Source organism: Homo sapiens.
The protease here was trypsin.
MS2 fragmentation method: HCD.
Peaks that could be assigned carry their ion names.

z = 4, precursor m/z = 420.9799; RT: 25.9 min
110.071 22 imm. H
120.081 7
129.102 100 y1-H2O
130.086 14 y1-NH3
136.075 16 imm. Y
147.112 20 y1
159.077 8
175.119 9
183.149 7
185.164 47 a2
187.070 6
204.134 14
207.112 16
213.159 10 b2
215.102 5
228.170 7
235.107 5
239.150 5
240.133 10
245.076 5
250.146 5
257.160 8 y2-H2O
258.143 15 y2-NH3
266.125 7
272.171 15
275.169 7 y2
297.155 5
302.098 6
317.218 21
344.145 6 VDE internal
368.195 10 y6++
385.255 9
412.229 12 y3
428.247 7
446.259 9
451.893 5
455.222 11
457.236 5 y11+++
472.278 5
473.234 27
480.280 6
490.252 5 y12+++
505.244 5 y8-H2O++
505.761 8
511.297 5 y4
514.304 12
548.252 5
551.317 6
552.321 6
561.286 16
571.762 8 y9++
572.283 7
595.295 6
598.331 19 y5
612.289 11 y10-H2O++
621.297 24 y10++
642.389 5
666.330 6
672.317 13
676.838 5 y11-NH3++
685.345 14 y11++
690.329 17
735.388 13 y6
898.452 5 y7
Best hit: VLVKVDEYHSVHQK (confidence 99%)
Chemical formula: C76H121N21O22
Monoisotopic mass: 1679.8995 Da
Share of listed intensity explained: 54%
Bonds covered: 11 of 13
From protein: BBSome complex member BBS2 (BBS2, Q9BXC9)
Taxon: Homo sapiens
Neutral mass: 1679.890 Da
Residues whose order the peaks leave open: V1-L2, D6-E7